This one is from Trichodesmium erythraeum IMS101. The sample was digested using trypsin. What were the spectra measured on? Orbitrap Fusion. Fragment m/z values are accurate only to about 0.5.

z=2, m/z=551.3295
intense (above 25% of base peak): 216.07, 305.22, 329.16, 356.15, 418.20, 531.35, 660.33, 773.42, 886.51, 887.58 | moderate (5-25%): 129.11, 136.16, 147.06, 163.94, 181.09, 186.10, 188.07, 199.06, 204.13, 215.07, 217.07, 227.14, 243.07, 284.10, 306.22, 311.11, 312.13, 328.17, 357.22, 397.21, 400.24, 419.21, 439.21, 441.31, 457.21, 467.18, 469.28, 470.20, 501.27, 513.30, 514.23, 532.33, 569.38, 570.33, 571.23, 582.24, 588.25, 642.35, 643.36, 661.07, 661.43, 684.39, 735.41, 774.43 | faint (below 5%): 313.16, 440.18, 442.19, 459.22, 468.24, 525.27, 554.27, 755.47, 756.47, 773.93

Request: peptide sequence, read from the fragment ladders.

With a charge of 2+, the precursor at m/z 551.3295 amounts to 1100.644 Da as a neutral molecule.

Reading from the C-terminal end, the y series starts at water plus a proton (19.018):
y1 147.06: +128.04 = K/Q
y2 204.13: +57.07 = G
y3 305.22: +101.09 = T
y4 418.20: +112.98 = L/I
y5 531.35: +113.15 = L/I
y6 660.33: +128.98 = E
y7 773.42: +113.09 = L/I
y8 886.51: +113.09 = L/I
The whole peptide (MH+) lies 215.14 above the last y ion, matching a gap that fits K/Q + S, or N + T (order open)

Here is the b series, read from the N-terminus and starting from a proton (1.007):
b2 216.07: +215.06 = a gap that fits K/Q + S, or N + T (order open)
b3 329.16: +113.09 = L/I
b5 571.23: +242.07 = a gap that fits E + L/I, or K/Q + N (order open)
b6 684.39: +113.16 = L/I

Sequence with mass gaps: [215.06]LLELLTG(K/Q). L = Leu or Ile.

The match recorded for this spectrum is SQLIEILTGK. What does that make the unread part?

SQ weighs 215.091, for the gap of 215.06.
Peptide mass: 1100.644 Da (calculated).

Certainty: confident, 99%
Matched peaks: 216.07 -> b2, 773.42 -> y7, 305.22 -> y3, 660.33 -> y6, 418.20 -> y4, 886.51 -> y8, 329.16 -> b3, 531.35 -> y5, 887.58 -> y8 isotope, 199.06 -> b2-17, 204.13 -> y2, 312.13 -> b3-17, 419.21 -> y4 isotope, 532.33 -> y5 isotope, 129.11 -> y1-18, 514.23 -> y5-17, 642.35 -> y6-18, 147.06 -> y1, 400.24 -> y4-18, 186.10 -> y2-18, 513.30 -> y5-18, 571.23 -> b5, 684.39 -> b6, 188.07 -> a2, 311.11 -> b3-18, 755.47 -> y7-18, 554.27 -> b5-17